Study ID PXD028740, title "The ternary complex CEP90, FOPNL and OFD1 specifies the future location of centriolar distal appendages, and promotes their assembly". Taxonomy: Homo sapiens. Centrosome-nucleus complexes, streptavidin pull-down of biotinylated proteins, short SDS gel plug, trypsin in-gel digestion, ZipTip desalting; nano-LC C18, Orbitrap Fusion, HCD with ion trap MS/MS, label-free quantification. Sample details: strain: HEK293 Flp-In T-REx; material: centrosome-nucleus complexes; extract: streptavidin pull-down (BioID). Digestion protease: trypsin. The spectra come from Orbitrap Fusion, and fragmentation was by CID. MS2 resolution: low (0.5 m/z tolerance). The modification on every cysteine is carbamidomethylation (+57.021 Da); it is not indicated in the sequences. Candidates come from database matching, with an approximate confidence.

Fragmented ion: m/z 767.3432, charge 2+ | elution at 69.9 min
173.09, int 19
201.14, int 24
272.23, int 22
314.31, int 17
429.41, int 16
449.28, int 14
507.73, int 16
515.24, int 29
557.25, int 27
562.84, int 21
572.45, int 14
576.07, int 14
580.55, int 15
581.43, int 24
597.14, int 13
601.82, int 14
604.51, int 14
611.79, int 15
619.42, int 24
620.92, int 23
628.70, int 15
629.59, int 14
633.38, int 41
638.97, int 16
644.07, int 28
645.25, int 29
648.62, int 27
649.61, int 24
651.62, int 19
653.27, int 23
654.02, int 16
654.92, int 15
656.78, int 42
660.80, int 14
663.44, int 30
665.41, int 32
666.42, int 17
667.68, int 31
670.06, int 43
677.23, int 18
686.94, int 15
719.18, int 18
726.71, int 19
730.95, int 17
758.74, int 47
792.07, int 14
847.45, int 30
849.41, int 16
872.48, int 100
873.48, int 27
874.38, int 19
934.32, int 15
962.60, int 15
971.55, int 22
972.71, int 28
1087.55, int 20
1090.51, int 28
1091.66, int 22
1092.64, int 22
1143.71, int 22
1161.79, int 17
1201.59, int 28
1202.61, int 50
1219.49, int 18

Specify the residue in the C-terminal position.
R = arginine.

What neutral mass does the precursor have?
1532.672 Da, calculated as (m/z − 1.00728) × 2.

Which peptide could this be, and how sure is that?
{"GFQDDVDLEDQPR": "secure"}

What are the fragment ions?
272.23 = y2, 515.24 = y4, 872.48 = y7, 971.55 = y8, 1201.59 = y10, 665.41 = y11^2+, 645.25 = b6-NH3, 758.74 = precursor-H2O^2+, 873.48 = y7 M+1

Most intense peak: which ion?
m/z 872.48 is y7: the last 7 residues (DLEDQPR), charge 1+.

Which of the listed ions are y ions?
y2, y4, y7, y8, y10 and y11.

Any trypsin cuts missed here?
No, none.